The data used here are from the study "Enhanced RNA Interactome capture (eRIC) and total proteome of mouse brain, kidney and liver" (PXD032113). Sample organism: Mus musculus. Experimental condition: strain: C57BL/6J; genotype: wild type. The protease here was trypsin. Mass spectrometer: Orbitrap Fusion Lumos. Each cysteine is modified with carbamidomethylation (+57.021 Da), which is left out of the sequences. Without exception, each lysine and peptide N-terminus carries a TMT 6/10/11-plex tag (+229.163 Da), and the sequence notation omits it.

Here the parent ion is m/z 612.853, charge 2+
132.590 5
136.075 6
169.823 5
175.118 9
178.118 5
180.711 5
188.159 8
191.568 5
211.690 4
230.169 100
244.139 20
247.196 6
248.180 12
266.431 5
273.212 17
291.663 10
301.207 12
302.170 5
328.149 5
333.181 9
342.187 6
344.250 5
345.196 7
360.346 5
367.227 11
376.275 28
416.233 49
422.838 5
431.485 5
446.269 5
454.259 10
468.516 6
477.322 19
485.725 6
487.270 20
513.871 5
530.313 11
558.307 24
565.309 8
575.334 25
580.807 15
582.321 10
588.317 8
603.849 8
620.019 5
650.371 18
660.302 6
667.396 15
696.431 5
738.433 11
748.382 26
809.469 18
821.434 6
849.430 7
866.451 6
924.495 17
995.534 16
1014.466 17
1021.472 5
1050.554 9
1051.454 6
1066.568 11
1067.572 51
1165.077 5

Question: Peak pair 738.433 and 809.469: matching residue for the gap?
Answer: A difference of 71.036 is observed; it matches alanine (A), residue mass 71.037.

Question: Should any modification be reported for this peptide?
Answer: Yes, the peptide has oxidation to kynurenine on W5.

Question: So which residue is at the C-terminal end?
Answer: K, lysine.

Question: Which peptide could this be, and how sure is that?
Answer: ADAAW(kyn)TK
Conf.: highly likely, 90%

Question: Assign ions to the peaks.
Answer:
376.275	y1
477.322	y2
667.396	y3
738.433	y4
809.469	y5
924.495	y6
301.207	b1
416.233	b2
487.270	b3
558.307	b4
748.382	b5
849.430	b6
650.371	y3-NH3
273.212	a1
530.313	a4
821.434	a6
603.849	parent-H2O^2+
230.169	whole tag